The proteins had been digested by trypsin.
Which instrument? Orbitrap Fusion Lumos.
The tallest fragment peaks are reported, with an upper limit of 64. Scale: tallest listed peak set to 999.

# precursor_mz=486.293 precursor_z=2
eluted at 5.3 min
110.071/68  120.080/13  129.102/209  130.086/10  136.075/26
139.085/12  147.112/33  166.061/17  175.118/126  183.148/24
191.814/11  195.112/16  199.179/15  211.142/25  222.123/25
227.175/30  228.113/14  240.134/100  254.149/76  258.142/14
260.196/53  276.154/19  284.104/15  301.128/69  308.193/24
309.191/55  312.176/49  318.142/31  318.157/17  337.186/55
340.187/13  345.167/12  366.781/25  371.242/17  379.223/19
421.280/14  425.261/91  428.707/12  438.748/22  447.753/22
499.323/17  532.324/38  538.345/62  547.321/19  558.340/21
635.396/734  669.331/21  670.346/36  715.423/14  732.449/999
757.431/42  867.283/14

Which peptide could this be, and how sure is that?
(-17.03)-QKPPIIHR, probability 0.99

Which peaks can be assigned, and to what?
| m/z | ion |
|---|---|
| 732.449 | y6 |
| 635.396 | y5 |
| 175.118 | y1 |
| 240.134 | b2 |
| 425.261 | y3 |
| 110.071 | imm(H) |
| 538.345 | y4 |
| 337.186 | b3 |
| 309.191 | a3 |
| 312.176 | y2 |
| 227.175 | internal II |
| 211.142 | internal PI |
| 222.123 | b2-H2O |
| 183.148 | internal PI-CO |
| 308.193 | internal PPI |
| 558.340 | internal PPIIH |
| 547.321 | b5 |
| 195.112 | internal PP |
| 199.179 | internal II-CO |
| 715.423 | y6-NH3 |
| 421.280 | internal PPII |

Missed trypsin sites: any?
Zero.

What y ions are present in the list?
y1, y2, y3, y4, y5 and y6.

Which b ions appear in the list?
b2, b3 and b5.